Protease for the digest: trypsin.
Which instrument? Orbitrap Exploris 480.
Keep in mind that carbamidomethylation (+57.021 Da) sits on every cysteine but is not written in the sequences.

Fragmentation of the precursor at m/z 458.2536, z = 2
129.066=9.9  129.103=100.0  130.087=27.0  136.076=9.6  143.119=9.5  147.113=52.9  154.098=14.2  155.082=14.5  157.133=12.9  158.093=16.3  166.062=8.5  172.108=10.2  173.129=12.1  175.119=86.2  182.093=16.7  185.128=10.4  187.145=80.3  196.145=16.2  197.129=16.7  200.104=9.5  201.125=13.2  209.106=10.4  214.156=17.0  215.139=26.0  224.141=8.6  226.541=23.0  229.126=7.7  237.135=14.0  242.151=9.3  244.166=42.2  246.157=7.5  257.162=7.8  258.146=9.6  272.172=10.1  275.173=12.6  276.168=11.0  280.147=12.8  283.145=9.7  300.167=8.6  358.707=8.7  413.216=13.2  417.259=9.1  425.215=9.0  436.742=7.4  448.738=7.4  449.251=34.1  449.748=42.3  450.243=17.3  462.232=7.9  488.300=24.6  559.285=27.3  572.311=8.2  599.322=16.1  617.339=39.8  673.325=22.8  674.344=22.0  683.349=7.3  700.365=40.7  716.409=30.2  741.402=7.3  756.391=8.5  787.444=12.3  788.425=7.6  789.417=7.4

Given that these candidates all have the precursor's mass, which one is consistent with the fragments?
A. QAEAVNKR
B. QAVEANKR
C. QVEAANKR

Option B, QAVEANKR. Ion types: b and y; matched: 7 for A, 9 for B and 5 for C.

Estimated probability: 99%
Fragment assignments:
175.119	y1
449.748	precursor-NH3^2
617.339	y5
449.251	precursor-H2O^2
716.409	y6
488.300	y4
182.093	b2-H2O
158.093	y1-NH3
599.322	y5-H2O
787.444	y7
172.108	a2
200.104	b2
417.259	y3
358.707	y6^2
300.167	y5-H2O^2
741.402	b7